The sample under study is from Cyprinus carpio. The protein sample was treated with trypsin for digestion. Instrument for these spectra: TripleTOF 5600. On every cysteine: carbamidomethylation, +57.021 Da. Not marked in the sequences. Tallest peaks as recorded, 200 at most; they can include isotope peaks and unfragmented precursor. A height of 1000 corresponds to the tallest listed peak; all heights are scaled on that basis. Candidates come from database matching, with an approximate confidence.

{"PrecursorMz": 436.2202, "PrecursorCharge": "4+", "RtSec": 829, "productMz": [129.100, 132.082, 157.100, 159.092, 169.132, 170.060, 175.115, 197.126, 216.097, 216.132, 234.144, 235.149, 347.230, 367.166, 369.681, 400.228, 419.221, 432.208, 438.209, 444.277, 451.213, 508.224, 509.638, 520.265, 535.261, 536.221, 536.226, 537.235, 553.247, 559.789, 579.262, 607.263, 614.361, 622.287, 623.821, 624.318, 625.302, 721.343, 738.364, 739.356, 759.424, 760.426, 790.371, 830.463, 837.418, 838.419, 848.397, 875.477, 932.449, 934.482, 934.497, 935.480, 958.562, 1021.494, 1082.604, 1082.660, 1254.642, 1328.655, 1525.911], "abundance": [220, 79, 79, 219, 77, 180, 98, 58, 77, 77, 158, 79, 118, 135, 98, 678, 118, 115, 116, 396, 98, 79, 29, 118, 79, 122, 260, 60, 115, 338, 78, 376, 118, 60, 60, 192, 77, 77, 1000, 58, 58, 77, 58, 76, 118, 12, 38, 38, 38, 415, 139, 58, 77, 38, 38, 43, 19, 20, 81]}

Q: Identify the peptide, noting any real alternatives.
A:
#1 WATHGAPSPVNSHPQR, 99%

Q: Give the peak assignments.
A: imm W = 159.092; internal PV-CO = 169.132; y1 = 175.115; internal PV = 197.126; y6++ = 369.681; y3 = 400.228; y7++ = 419.221; internal VNSH = 438.209; y4-NH3 = 520.265; internal PVNSH = 535.261; b5 = 553.247; y10++ = 559.789; y12++ = 623.821; y5 = 624.318; b7 = 721.343; y6 = 738.364; b8-H2O = 790.371; y7 = 837.418; y7 isotope = 838.419; y8 = 934.482; y8 isotope = 935.480